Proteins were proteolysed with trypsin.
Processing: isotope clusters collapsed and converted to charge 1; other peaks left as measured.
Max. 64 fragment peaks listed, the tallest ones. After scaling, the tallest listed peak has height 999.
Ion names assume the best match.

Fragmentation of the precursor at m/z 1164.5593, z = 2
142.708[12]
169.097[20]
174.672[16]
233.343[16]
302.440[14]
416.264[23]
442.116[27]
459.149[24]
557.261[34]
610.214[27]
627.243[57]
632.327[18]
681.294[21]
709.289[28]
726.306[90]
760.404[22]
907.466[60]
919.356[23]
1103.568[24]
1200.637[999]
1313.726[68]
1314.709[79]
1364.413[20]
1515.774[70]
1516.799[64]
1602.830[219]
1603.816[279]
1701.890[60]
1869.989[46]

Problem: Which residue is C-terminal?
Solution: Arginine, i.e. R.

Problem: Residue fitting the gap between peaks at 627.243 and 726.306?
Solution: For a gap of 99.063, the match is valine (V), with residue mass 99.068.

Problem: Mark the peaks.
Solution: [(169.097, "internal PA"), (416.264, "y4"), (442.116, "b5-NH3"), (459.149, "b5"), (557.261, "internal PAVSSD"), (610.214, "b7-NH3"), (627.243, "b7"), (632.327, "y6"), (709.289, "b8-NH3"), (726.306, "b8"), (760.404, "y7"), (907.466, "y8"), (1103.568, "y10"), (1200.637, "y11"), (1313.726, "y12"), (1515.774, "y14"), (1602.830, "y15"), (1701.890, "y16"), (1869.989, "y18")]

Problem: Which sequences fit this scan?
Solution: DGDGNPAVSSDLPPVFQSEAAVR
ID confidence: 0.99